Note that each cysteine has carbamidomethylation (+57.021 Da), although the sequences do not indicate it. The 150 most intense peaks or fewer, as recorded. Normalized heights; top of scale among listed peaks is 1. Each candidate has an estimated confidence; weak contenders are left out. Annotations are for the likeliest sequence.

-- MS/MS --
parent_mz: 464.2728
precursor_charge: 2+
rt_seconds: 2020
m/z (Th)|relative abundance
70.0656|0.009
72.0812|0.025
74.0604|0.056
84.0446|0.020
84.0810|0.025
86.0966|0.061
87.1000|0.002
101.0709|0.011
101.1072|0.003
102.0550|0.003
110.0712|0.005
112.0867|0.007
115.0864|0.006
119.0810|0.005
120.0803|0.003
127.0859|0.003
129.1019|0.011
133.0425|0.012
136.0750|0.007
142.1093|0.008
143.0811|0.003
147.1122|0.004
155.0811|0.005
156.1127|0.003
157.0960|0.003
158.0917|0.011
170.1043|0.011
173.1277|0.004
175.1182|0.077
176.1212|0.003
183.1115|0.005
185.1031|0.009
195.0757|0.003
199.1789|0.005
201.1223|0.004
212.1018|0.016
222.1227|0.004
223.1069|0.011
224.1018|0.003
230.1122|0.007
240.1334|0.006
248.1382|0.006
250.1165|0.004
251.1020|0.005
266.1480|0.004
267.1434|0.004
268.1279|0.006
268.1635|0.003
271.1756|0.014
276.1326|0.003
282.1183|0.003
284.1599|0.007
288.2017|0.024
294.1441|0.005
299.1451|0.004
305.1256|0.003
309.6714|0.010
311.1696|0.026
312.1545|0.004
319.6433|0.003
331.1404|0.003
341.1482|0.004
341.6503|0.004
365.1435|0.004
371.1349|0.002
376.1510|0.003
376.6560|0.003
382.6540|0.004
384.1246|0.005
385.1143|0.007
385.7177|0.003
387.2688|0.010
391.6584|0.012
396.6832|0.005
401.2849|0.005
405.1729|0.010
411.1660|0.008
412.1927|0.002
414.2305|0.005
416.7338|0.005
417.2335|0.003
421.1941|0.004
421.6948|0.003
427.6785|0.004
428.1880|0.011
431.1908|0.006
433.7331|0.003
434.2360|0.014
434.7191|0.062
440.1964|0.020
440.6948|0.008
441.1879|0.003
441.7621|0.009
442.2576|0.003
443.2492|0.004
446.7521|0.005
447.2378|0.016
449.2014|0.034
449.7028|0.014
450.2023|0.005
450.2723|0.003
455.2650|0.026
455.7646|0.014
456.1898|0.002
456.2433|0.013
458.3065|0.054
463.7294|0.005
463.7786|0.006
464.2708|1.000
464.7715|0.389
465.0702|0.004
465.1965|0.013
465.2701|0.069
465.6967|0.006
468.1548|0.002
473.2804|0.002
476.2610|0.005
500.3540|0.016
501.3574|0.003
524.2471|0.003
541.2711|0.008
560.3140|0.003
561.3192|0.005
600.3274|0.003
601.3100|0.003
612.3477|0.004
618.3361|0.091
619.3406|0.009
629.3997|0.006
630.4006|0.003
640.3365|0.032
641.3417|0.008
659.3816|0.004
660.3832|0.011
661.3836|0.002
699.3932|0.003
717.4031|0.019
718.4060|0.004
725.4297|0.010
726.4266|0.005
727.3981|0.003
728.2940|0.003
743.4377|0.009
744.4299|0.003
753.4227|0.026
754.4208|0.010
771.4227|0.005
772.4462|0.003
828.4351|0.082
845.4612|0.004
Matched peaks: y1 +R (175.1182) | y2 +I (288.2017) | y3 +V (387.2688) | y4 +L (500.3540) | y5 +E (629.3997) | y6 +N (743.4377) | b1 +(+27.99)-R (185.1031) | b2 +N (299.1451) | b3 +E (428.1880) | b4 +L (541.2711) | b5 +V (640.3365) | b6 +I (753.4227) | y1-NH3 (158.0917) | y2-NH3 (271.1756) | y6-H2O (725.4297) | b2-NH3 (282.1183) | b4-NH3 (524.2471) | a5 (612.3477) | precursor-H2O++ (455.2650) | precursor++ (464.2708) | int. NELV (456.2433) | immonium V (72.0812) | immonium E-H2O (84.0446) | immonium L/I (86.0966) | immonium E (102.0550) | immonium R-NH3 (112.0867) | immonium L/I 13C (87.1000) | y1 13C (176.1212) | precursor-H2O++ 13C (455.7646) | precursor++ 13C (464.7715) | precursor++ 13C2 (465.2701) | y4 13C (501.3574) | y5 13C (630.4006) | b5 13C (641.3417) | y6-H2O 13C (726.4266) | b6 13C (754.4208)
Leading candidate: (+27.99)-RNELVIR [75%]
Neutral mass: 926.531 Da

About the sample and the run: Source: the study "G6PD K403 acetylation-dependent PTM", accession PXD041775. Sample species: Homo sapiens. Recorded for this sample: strain: HEK293T; material: immunoprecipitated Flag-tagged G6PD (gel band); extract: anti-Flag immunoprecipitation, in-gel tryptic digest. Proteins were proteolysed with trypsin. Instrument: Q Exactive (fragmentation by HCD).